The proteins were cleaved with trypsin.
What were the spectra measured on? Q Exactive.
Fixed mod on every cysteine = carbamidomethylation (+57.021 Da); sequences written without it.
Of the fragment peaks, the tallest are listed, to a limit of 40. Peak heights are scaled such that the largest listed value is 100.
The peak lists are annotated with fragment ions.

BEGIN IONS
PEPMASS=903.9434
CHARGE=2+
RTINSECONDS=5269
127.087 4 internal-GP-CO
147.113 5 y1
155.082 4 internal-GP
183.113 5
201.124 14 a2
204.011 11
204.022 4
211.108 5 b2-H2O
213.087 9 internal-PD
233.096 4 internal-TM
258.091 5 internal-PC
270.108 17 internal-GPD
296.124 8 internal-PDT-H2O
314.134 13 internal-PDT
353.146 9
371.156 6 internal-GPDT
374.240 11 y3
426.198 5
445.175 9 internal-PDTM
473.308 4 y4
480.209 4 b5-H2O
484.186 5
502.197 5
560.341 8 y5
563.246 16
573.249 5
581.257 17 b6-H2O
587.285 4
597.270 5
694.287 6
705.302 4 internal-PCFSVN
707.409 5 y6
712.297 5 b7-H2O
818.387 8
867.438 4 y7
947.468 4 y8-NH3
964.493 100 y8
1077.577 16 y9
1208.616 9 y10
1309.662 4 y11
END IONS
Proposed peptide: EVGPDTMIPCFSVNLK 0.99
Share of listed intensity explained: 77%
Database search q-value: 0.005
Neutral mass: 1805.872 Da